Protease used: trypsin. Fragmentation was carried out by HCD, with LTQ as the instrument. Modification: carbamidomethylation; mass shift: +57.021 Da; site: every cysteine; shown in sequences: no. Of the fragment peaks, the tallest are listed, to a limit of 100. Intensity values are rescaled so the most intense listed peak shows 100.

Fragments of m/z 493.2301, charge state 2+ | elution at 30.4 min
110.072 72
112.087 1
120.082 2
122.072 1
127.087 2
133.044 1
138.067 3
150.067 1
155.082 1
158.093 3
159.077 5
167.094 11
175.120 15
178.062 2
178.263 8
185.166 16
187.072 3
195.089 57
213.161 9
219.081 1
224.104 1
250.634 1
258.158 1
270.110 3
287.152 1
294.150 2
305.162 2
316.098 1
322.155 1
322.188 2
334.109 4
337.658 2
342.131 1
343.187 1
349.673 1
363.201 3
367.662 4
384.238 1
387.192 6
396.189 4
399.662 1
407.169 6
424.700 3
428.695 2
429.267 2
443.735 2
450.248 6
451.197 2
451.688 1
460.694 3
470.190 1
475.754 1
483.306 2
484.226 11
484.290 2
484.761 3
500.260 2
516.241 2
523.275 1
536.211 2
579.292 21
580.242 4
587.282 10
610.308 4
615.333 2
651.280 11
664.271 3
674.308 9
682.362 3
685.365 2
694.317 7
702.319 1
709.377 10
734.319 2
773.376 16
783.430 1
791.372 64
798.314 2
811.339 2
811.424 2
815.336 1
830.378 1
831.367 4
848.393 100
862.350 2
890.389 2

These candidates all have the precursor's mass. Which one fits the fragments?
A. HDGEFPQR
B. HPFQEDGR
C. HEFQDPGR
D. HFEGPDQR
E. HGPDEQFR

E: HGPDEQFR.

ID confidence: near certain, 99%
Annotation:
110.072 imm H
112.087 imm R-NH3
120.082 imm F
127.087 internal GP-CO
155.082 internal GP
158.093 y1-NH3
167.094 a2
175.120 y1
195.089 b2
270.110 internal GPD
305.162 y2-NH3
322.188 y2
342.131 internal PDE
396.189 y6^2
407.169 b4
424.700 y7^2
450.248 y3
470.190 internal PDEQ
484.226 p-H2O^2
536.211 b5
579.292 y4
664.271 b6
694.317 y5
791.372 y6
811.339 b7
830.378 y7-H2O
831.367 y7-NH3
848.393 y7